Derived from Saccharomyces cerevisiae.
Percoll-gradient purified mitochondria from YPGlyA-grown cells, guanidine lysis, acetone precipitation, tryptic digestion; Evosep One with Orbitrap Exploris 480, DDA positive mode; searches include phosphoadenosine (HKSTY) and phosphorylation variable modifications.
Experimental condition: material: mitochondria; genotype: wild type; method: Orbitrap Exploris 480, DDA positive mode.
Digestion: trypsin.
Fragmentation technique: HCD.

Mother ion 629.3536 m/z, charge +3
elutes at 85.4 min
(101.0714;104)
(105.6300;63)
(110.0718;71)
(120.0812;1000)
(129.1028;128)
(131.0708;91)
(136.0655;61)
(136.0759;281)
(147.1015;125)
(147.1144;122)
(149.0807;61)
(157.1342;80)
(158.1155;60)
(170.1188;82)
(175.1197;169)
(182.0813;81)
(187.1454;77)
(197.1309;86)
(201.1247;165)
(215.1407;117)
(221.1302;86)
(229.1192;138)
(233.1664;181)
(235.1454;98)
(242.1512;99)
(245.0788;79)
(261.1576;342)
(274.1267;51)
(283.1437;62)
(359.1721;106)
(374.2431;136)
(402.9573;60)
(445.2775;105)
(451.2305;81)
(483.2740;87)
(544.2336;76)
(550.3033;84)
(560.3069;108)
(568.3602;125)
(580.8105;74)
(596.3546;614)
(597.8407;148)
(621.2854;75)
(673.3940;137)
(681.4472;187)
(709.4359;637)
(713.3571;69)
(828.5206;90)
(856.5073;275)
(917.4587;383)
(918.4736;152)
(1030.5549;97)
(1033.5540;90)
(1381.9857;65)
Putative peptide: SRAPAIIFIDELDAIGGK [99%]
Elemental formula: C85H140N22O26
Matched intensity: 61%
Bonds covered: 11 of 17
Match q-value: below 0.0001
Protein match: Mitochondrial inner membrane i-AAA protease supercomplex subunit YME1 (YME1, P32795)
Protein's organism: Saccharomyces cerevisiae
Observed mass: 1885.039 Da
Residues the ladder does not order: S1-A5, D10-E11
Peak annotations:
* 120.0812 = immonium F
* 129.1028 = y1-H2O
* 147.1144 = y1
* 201.1247 = ID-CO internal
* 229.1192 = ID internal
* 242.1512 = AIG internal
* 245.0788 = DE internal
* 261.1576 = y3
* 374.2431 = y4
* 445.2775 = y5
* 483.2740 = b5
* 560.3069 = y6
* 568.3602 = a6
* 580.8105 = y11-NH3++
* 596.3546 = b6
* 673.3940 = y7
* 681.4472 = a7
* 709.4359 = b7
* 856.5073 = b8
* 917.4587 = y9
* 1030.5549 = y10